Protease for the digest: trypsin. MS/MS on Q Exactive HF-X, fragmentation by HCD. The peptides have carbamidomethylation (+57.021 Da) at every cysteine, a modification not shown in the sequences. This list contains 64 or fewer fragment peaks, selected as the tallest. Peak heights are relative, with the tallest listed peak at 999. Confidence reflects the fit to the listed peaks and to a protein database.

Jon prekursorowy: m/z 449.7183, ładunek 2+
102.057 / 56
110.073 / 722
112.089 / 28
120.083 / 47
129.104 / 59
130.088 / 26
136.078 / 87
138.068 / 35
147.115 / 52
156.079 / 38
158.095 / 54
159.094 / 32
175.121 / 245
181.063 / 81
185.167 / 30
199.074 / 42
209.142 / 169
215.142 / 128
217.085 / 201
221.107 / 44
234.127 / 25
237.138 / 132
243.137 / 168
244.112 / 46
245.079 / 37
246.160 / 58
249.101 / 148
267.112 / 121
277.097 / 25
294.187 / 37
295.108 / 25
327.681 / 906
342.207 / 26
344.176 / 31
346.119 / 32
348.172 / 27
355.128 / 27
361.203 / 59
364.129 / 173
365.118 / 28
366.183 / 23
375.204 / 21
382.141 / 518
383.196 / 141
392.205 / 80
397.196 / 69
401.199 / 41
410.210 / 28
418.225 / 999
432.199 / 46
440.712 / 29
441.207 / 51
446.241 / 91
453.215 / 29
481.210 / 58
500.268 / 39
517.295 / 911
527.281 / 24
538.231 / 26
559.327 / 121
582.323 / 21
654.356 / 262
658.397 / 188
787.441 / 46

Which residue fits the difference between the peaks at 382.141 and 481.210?
A difference of 99.069 is observed; it matches valine (V), residue mass 99.068.

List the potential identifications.
DEHVGWR
Conf.: confident

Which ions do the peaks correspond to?
102.057 immonium E
110.073 immonium H
112.089 immonium R-NH3
158.095 y1-NH3
159.094 immonium W
175.121 y1
209.142 int HV-CO
217.085 a2
237.138 int HV
244.112 int GW
245.079 b2
249.101 int EH-H2O
267.112 int EH
327.681 y5++
344.176 y2-NH3
348.172 int EHV-H2O
361.203 y2
364.129 b3-H2O
366.183 int EHV
382.141 b3
383.196 y6-H2O++
392.205 y6++
401.199 y3-NH3
418.225 y3
440.712 precursor-H2O++
441.207 precursor-NH3++
453.215 a4
481.210 b4
500.268 y4-NH3
517.295 y4
538.231 b5
654.356 y5

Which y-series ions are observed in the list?
y1, y2, y3, y4, y5 and y6.

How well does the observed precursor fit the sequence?
Calc. m/z 449.7119, error +14.2 ppm.

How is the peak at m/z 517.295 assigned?
At m/z 517.295: y4, corresponding to the last 4 residues (VGWR), charge 1+.